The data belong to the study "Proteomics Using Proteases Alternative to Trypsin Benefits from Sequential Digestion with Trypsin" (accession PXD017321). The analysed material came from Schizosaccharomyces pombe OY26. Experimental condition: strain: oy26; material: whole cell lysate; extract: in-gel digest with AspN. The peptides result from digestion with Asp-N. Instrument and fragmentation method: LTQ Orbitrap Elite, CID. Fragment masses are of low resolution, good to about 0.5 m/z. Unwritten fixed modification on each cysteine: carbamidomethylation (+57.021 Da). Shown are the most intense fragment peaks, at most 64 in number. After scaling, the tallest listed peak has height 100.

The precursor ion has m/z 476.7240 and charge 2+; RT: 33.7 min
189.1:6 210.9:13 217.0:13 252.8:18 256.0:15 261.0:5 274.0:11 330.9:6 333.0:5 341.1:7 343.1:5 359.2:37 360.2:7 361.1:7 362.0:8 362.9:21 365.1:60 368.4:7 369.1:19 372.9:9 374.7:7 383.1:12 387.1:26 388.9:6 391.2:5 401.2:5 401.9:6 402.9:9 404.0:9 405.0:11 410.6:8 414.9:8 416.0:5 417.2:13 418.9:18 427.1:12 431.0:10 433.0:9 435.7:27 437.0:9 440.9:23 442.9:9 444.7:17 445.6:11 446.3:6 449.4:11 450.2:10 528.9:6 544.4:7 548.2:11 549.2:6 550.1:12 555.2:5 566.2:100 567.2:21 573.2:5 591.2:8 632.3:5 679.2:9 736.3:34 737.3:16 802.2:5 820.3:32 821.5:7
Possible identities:
  DTGIGM[+15.9949]TKN (0.99)
PTMs: oxidation on M6 | Calculated monoisotopic mass: 951.4331 Da | Intensity explained: 39% | Backbone bonds with an ion: 6 of 8 | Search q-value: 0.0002 | Source protein: Heat shock protein 90 homolog (swo1, P41887) | Location: 80-88 | Species: Schizosaccharomyces pombe | Observed mass: 951.433 Da
Labelled peaks:
- y2, 261.0
- y3, 362.0
- y5, 566.2
- y6, 679.2
- y7, 736.3
- b2, 217.0
- b3, 274.0
- b4, 387.1
- b6, 591.2
- b8, 820.3
- b3-18, 256.0
- b4-18, 369.1
- b6-18, 573.2
- b8-18, 802.2
- a2, 189.1
- y5 M+1, 567.2
- y7 M+1, 737.3
- b8 M+1, 821.5